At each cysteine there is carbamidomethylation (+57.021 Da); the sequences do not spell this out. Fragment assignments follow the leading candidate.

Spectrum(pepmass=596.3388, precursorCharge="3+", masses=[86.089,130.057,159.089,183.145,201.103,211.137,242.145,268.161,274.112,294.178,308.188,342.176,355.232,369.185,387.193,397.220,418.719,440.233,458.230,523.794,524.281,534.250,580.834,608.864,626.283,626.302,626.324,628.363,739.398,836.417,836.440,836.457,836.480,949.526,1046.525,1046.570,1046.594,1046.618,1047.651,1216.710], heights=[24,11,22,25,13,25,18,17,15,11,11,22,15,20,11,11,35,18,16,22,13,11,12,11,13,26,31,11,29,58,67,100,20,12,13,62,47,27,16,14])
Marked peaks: 440.23 y4 | 626.30 y6 +GE | 739.40 y7 +L | 836.44 y8 +P | 418.72 y8++ | 949.53 y9 +L | 1046.57 y10 +P | 523.79 y10++ | 369.19 b3-H2O | 355.23 int LALG | 159.09 imm(W)
Best match: WSLALGLPLPLGEHAGR (strong)
Molecular formula: C83H131N23O21 | Calculated monoisotopic mass: 1785.9890 Da | Precursor mass error: +3.1 ppm | Matched intensity: 34% | From protein: Enhancer of mRNA-decapping protein 3 (EDC3, Q96F86) | Taxon: Homo sapiens | Neutral mass: 1785.995 Da | Stretches of unproven order: W1-L7, G12-E13, H14-R17

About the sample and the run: Sample source (organism): Homo sapiens. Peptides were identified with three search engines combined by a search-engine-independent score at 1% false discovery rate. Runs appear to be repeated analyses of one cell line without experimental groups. Protein cleavage by trypsin. Which instrument? TripleTOF 5600.